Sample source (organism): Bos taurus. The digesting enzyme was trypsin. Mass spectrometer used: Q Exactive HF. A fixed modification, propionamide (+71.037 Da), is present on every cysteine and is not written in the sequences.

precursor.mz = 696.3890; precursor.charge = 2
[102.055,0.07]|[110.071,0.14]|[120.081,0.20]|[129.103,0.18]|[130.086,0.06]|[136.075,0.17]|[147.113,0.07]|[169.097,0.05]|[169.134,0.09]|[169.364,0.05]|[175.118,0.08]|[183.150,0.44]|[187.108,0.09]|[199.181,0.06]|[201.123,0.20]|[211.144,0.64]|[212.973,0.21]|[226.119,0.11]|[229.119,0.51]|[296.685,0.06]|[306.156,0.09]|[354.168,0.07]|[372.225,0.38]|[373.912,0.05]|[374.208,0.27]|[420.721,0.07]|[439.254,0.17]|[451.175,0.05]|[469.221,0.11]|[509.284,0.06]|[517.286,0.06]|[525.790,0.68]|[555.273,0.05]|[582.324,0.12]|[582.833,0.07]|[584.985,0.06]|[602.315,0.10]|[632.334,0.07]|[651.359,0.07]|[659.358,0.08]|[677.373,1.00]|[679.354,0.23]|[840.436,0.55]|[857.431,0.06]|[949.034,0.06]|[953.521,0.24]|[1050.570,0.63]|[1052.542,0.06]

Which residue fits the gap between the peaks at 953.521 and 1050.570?
The step is 97.049; proline (P) has residue mass 97.053 and matches it.

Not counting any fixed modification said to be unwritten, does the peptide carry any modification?
No reportable modification.

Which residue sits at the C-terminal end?
Residue: lysine (K).

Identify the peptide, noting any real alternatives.
LDLPLYPAHPQK (0.99)

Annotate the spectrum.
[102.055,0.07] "none"|[110.071,0.14] "H immonium"|[120.081,0.20] "none"|[129.103,0.18] "y1-H2O"|[130.086,0.06] "y1-NH3"|[136.075,0.17] "Y immonium"|[147.113,0.07] "y1"|[169.097,0.05] "internal PA"|[169.134,0.09] "none"|[169.364,0.05] "none"|[175.118,0.08] "none"|[183.150,0.44] "internal LP-CO"|[187.108,0.09] "none"|[199.181,0.06] "none"|[201.123,0.20] "a2"|[211.144,0.64] "internal LP"|[212.973,0.21] "none"|[226.119,0.11] "internal PQ"|[229.119,0.51] "b2"|[296.685,0.06] "none"|[306.156,0.09] "internal PAH"|[354.168,0.07] "none"|[372.225,0.38] "y3"|[373.912,0.05] "none"|[374.208,0.27] "internal PLY"|[420.721,0.07] "y7^2+"|[439.254,0.17] "b4"|[451.175,0.05] "none"|[469.221,0.11] "internal YPAH"|[509.284,0.06] "y4"|[517.286,0.06] "none"|[525.790,0.68] "y9^2+"|[555.273,0.05] "none"|[582.324,0.12] "none"|[582.833,0.07] "none"|[584.985,0.06] "none"|[602.315,0.10] "none"|[632.334,0.07] "none"|[651.359,0.07] "none"|[659.358,0.08] "none"|[677.373,1.00] "y6"|[679.354,0.23] "internal PLYPAH"|[840.436,0.55] "y7"|[857.431,0.06] "none"|[949.034,0.06] "none"|[953.521,0.24] "y8"|[1050.570,0.63] "y9"|[1052.542,0.06] "none"

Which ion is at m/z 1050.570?
The signal at m/z 1050.570 corresponds to y9, namely the last 9 residues (PLYPAHPQK), charge 1+.